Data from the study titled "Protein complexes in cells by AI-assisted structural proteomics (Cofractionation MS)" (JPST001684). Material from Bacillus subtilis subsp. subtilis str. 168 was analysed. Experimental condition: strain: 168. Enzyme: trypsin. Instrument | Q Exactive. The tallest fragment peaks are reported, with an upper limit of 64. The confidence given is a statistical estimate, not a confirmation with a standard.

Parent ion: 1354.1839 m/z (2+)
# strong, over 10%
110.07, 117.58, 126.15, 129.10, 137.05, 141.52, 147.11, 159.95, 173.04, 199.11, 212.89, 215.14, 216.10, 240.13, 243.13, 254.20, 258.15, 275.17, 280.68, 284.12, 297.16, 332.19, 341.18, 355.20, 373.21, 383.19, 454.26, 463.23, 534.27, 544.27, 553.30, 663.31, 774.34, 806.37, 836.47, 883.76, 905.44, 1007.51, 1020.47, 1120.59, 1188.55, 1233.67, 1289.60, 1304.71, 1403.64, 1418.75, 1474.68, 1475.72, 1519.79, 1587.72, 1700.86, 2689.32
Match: ELLNTLADHLLANTPADVE[+14.0157]EAMGQK (90%)
Mods: methylation on E19
Calculated monoisotopic mass: 2706.3534 Da
Bond coverage: 16 of 24
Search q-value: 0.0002
Source protein: Elongation factor Ts (tsf, P80700)
Residues: 90-114
Protein's organism: Bacillus subtilis
Interpreted peaks: H immonium (110.07) | y1-18 (129.10) | y1 (147.11) | a2 (215.14) | NT internal (216.10) | b2 (243.13) | y2-17 (258.15) | y2 (275.17) | PAD internal (284.12) | y3 (332.19) | PADV internal (383.19) | y4 (463.23) | y5 (534.27) | b5-18 (553.30) | y6 (663.31) | y7 (806.37) | y8 (905.44) | b9 (1007.51) | y9 (1020.47) | b10 (1120.59) | y11 (1188.55) | b11 (1233.67) | y12 (1289.60) | b12 (1304.71) | y13 (1403.64) | b13 (1418.75) | y14 (1474.68) | b14 (1519.79) | y16 (1700.86)